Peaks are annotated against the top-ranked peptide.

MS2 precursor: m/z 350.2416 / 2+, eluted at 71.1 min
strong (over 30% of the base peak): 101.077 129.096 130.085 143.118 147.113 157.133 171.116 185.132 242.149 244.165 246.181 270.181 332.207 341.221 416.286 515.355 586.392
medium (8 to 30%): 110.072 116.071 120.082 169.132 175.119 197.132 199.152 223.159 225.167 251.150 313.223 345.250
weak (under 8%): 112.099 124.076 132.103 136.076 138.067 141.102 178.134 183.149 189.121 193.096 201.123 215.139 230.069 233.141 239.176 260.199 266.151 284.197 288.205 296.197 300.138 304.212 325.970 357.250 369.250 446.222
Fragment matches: 130.085 y1-17; 147.113 y1; 157.133 a2; 242.149 b3; 246.181 y2; 270.181 int. GLV; 341.221 int. AGLV; 345.250 y3; 369.250 int. GLVV; 515.355 y5; 586.392 y6
Top candidate: IAGLVVK (confidence 98%)
Theoretical neutral mass: 698.4691 Da; Mass error: -0.6 ppm; Intensity explained: 42%; Backbone bonds with an ion: 6 of 6; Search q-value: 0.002; Protein's organism: Campylobacter jejuni; Neutral mass: 698.469 Da; Stretches of unproven order: none

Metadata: Taxonomy: Campylobacter jejuni subsp. jejuni 81116. The peptides result from digestion with trypsin. The instrument was Q Exactive.